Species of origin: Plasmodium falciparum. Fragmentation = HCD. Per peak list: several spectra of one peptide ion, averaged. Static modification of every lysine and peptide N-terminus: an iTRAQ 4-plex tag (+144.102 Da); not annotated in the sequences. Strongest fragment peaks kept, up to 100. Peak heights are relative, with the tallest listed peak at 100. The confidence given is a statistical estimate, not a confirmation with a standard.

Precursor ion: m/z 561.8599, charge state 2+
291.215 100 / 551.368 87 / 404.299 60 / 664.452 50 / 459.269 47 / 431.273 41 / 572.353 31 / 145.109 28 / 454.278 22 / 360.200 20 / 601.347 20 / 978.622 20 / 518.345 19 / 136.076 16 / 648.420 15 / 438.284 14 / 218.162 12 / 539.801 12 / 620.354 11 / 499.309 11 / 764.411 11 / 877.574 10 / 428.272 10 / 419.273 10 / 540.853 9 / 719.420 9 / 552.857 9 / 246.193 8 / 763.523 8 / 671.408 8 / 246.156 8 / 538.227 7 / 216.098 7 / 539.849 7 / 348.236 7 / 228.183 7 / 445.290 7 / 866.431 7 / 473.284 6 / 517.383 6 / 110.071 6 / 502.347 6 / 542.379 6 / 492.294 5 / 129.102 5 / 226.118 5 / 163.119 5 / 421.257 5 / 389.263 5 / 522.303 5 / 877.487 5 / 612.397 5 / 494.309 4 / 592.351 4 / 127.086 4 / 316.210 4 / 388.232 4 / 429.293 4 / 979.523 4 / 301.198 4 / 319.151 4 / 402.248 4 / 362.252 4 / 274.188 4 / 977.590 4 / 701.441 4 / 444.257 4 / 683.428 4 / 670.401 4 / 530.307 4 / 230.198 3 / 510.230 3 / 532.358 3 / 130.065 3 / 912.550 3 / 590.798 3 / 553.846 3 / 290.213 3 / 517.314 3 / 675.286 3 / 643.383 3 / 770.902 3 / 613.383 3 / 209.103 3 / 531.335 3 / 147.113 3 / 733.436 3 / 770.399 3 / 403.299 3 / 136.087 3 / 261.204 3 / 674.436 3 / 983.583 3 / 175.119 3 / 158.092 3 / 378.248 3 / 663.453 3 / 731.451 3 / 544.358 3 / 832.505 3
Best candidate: TNVIFLK
Probability correct: 99%
Molecular formula: C48[13C]6H91N11[15N]2O12 | Calculated monoisotopic mass: 1121.7052 Da | Matched intensity: 51% | Bonds covered: 6 of 6 | Order taken from the database: none
Peaks accounted for:
mz,ion
145.109,whole tag
218.162,a1
246.156,b1
274.188,y1-NH3
291.215,y1
360.200,b2
404.299,y2
431.273,a3
459.269,b3
544.358,a4
551.368,y3
552.857,precursor-H2O²⁺
572.353,b4
664.452,y4
719.420,b5
763.523,y5
832.505,b6